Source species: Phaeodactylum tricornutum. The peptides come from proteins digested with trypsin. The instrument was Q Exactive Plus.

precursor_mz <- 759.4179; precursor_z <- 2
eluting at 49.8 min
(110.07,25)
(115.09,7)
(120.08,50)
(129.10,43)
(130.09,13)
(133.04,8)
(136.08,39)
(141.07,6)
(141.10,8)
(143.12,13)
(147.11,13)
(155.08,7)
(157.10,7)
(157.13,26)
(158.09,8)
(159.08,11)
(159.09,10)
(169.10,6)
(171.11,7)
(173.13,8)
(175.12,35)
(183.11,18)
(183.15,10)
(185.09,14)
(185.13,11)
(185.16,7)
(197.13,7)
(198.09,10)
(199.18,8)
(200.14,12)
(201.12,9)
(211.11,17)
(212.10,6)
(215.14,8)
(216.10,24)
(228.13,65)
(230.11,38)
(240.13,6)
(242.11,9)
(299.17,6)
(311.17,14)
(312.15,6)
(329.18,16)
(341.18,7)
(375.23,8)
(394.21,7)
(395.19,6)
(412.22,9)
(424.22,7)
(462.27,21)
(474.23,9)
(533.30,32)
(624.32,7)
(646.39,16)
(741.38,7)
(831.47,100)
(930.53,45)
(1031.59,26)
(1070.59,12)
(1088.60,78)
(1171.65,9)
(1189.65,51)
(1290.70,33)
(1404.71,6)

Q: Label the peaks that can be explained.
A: 831.47 is y8; 1088.60 is y11; 228.13 is b2; 1189.65 is y12; 930.53 is y9; 175.12 is y1; 1290.70 is y13; 533.30 is y5; 1031.59 is y10; 157.13 is LA-CO internal; 216.10 is NT internal; 462.27 is y4; 183.11 is TV-H2O internal; 211.11 is b2-NH3; 646.39 is y6; 329.18 is b3; 311.17 is b3-H2O; 143.12 is VA-CO internal; 200.14 is a2; 1070.59 is y11-H2O; 159.08 is TG internal; 185.13 is LA internal; 198.09 is NT-H2O internal; 1171.65 is y12-H2O; 412.22 is b4-H2O; 201.12 is TV internal; 375.23 is y3; 173.13 is TV-CO internal; 158.09 is y1-NH3; 171.11 is VA internal; 312.15 is b3-NH3; 299.17 is ANL internal; 141.07 is TG-H2O internal

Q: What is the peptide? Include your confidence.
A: INTTGTVANLASSLR [very strong, 99%]

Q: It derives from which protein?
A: SEP domain-containing protein (PTTT1_LOCUS46761, A0A8J9SG95), residues 116 to 130.